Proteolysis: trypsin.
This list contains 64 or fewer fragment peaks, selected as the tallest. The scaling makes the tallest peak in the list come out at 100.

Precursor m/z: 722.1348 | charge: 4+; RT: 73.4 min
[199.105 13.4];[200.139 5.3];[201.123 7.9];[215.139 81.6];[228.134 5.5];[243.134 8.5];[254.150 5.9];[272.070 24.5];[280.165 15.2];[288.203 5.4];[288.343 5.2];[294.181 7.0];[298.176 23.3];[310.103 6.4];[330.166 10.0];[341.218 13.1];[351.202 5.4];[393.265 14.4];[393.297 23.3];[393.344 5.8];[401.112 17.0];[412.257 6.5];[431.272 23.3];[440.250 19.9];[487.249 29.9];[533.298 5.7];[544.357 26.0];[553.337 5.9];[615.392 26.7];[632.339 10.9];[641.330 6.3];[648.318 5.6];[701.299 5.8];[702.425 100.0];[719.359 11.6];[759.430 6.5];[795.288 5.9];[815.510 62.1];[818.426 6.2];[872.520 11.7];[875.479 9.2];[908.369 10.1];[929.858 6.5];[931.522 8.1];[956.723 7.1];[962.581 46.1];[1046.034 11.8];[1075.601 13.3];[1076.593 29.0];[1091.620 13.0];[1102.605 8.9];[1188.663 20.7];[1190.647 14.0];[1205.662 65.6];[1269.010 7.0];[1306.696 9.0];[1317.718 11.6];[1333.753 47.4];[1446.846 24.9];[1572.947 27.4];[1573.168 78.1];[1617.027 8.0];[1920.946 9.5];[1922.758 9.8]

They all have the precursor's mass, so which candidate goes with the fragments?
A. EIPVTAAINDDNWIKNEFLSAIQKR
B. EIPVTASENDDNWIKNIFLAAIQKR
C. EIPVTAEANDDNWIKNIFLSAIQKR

Candidate A.

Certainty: high
Interpreted peaks:
y(3): 431.272
y(4): 544.357
y(5): 615.392
y(6): 702.425
y(7): 815.510
y(8): 962.581
y(9): 1091.620
y(10): 1205.662
y(11): 1333.753
y(12): 1446.846
y(17)++: 1046.034
b(2): 243.134
a(2): 215.139
int(IN-CO): 200.139
int(VT): 201.123
int(IN): 228.134
int(PVT-H2O): 280.165
int(PVT): 298.176
int(PVTAA): 440.250
int(PVTAAI): 553.337